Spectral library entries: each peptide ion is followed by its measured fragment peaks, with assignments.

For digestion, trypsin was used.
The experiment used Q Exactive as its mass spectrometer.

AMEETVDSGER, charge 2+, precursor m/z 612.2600
86.600 / 727
86.802 / 627
90.661 / 644
91.261 / 636
93.540 / 647
98.310 / 609
100.748 / 995
102.942 / 685
104.761 / 712
112.051 / 728
113.730 / 677
113.735 / 1155
121.078 / 673
127.087 / 7895
136.062 / 927
136.342 / 872
143.118 / 730
148.552 / 763
152.057 / 879
165.562 / 632
172.285 / 1449
175.090 / 6689 = a2
199.908 / 765
203.085 / 1274 = b2
204.787 / 1503
204.793 / 9999
204.802 / 1066
214.000 / 758
332.128 / 719 = b3
371.252 / 685
402.340 / 763
436.891 / 697
448.216 / 3398 = y4
470.305 / 682
480.112 / 832
501.441 / 804
522.821 / 617
542.466 / 677
563.243 / 3579 = y5
662.312 / 954 = y6
699.567 / 746
763.358 / 1659 = y7
799.424 / 1112
808.929 / 870
892.402 / 1069 = y8
909.527 / 704
960.769 / 820
1021.443 / 3039 = y9
1036.065 / 741
1098.981 / 790
1128.761 / 850
1191.286 / 768
Confidence in the match: fairly high, 90%

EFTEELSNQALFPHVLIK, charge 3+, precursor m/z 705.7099
147.113 / 3217 = y1
157.097 / 1805
166.086 / 895
173.129 / 559
175.119 / 1112
183.076 / 488
185.092 / 5517
186.092 / 1592
201.123 / 1257
202.082 / 1247
203.103 / 2507
204.102 / 967
213.087 / 2085
219.149 / 963
226.082 / 935
231.098 / 5414
231.113 / 5859
235.119 / 3650
241.082 / 876
243.109 / 1456
243.134 / 493
249.123 / 9999 = a2
253.118 / 2025
259.092 / 2112
259.108 / 2488 = b2-H2O
260.197 / 1556 = y2
277.118 / 1847 = b2
313.114 / 552
314.148 / 1099 = internal NQA
322.187 / 942
330.141 / 1736 = internal SNQ
334.187 / 1937 = internal PHV
342.130 / 479 = internal TEE-H2O
342.144 / 2224
350.171 / 5727 = a3
355.126 / 509
360.140 / 2600 = internal TEE
360.155 / 3403 = b3-H2O
372.176 / 536 = internal EEL
373.281 / 1589 = y3
384.151 / 994
401.177 / 570 = internal SNQA
426.198 / 516
447.272 / 2090 = internal PHVL
471.187 / 2302
472.349 / 1122 = y4
489.198 / 912 = b4-H2O
560.356 / 1295 = internal PHVLI
594.340 / 987
609.407 / 1730 = y5
672.347 / 493
707.424 / 1218
785.431 / 2148
820.508 / 487
853.530 / 4980 = y7
857.379 / 1138
904.502 / 935
932.498 / 1223
966.614 / 3261 = y8
1032.561 / 2401
1037.650 / 2866 = y9
1042.457 / 940
1060.557 / 5771
1342.634 / 1318
Confidence in the match: high, 99%

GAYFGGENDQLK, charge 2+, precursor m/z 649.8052
100.076 / 141
101.071 / 812 = a2
104.053 / 128
105.066 / 117
110.072 / 703
113.720 / 186
120.079 / 128
120.081 / 2005 = Imm-F
129.066 / 119 = b2
129.102 / 677 = y1-H2O
130.086 / 407 = y1-NH3
133.043 / 115
136.076 / 9999 = Imm-Y
145.097 / 392
147.113 / 983 = y1
148.531 / 140
155.081 / 200
157.134 / 108
169.097 / 101
173.092 / 584
173.128 / 114
175.119 / 502
178.053 / 105
183.077 / 104
183.113 / 104
185.165 / 115
201.123 / 192
204.811 / 734
204.818 / 422
204.821 / 100
212.041 / 102
215.139 / 570
225.124 / 109
226.119 / 107
229.118 / 130
243.134 / 660
247.108 / 440
268.165 / 720
279.134 / 125
283.145 / 1085
292.129 / 1293 = b3
344.183 / 112
371.229 / 128 = y3-NH3
388.255 / 367 = y3
413.204 / 101
503.282 / 135 = y4
533.297 / 105
551.292 / 103
567.327 / 108
568.309 / 148
617.326 / 109 = y5
646.351 / 125
711.325 / 156
803.388 / 572 = y7
808.693 / 103
812.369 / 558
843.385 / 104 = y8-NH3
857.411 / 134
860.411 / 2705 = y8
871.462 / 376
883.409 / 966
1007.479 / 1078 = y9
1012.452 / 497
1125.535 / 136
Confidence in the match: high, 99%